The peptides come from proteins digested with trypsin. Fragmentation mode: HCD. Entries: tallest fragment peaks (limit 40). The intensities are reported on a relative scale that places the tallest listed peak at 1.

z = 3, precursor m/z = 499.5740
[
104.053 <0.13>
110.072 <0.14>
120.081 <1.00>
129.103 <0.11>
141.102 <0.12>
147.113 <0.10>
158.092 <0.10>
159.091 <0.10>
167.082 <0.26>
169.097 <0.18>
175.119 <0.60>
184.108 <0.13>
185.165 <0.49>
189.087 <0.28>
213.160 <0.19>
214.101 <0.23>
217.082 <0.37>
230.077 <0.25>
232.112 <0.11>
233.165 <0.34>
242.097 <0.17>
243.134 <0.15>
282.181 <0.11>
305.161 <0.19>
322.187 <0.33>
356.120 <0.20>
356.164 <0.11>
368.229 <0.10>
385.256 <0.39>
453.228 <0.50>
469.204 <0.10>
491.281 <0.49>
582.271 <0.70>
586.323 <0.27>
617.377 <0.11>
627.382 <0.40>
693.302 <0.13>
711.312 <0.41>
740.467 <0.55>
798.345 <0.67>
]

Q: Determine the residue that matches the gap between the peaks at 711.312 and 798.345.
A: Here the gap is 87.033, a match for serine (S) with its residue mass of 87.032.

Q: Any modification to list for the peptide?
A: None.

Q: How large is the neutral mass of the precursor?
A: M = (m/z − 1.00728) × 3 = 1495.700 Da.

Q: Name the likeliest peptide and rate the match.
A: LVNDGSLSEEMFR
Conf.: 99%

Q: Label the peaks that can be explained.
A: y1 (175.119), y2 (322.187), y3 (453.228), y4 (582.271), y5 (711.312), y5^2+ (356.164), y6 (798.345), b2 (213.160), y1-17 (158.092), y2-17 (305.161), y5-18 (693.302), a2 (185.165), int(SE-28) (189.087), int(SE) (217.082), int(ND) (230.077), immonium M (104.053), immonium F (120.081)

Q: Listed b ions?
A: b2.